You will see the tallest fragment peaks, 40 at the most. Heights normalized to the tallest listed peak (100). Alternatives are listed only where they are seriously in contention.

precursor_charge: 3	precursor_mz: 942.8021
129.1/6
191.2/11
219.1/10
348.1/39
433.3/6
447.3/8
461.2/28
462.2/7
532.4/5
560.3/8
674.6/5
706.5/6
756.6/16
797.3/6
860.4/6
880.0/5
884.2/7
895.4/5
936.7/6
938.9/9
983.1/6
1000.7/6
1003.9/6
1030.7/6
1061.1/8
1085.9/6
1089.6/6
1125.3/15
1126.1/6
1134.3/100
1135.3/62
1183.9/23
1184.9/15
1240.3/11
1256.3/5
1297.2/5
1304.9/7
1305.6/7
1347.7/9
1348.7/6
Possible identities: {"SMEIVPIGTTHVTLPAFGDHFEWNK": 0.90}
PTMs: none
Chemical formula: C130H192N32O37S
Precursor error: -0.1 ppm
Share of listed intensity explained: 62%
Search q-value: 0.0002
Measured neutral mass: 2825.384 Da
Fragment ions:
y3: 447.3
y6: 860.4
y11: 1347.7
y17 2+: 1000.7
y20 2+: 1134.3
y20 3+: 756.6
y21 2+: 1183.9
y22 2+: 1240.3
y23 2+: 1304.9
b2: 219.1
b3: 348.1
b4: 461.2
b5: 560.3
y1-H2O: 129.1
y20-H2O 2+: 1125.3
a2: 191.2
a4: 433.3
a5: 532.4
b4 isotope: 462.2

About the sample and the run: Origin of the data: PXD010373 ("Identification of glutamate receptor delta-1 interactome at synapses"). The analysed material came from Mus musculus. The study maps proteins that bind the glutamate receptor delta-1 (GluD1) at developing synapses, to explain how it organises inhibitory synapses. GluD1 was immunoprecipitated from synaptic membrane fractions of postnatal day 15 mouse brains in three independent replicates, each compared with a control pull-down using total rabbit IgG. Conditions of this sample: strain: Swiss; material: brain synaptic membrane fraction; time: postnatal day 15; extract: immunoprecipitation, on-bead tryptic digest. The enzyme used for digestion was trypsin. Peptides were fragmented with HCD and the spectra were recorded on Orbitrap Fusion Lumos. MS2 resolution: low (0.5 m/z tolerance).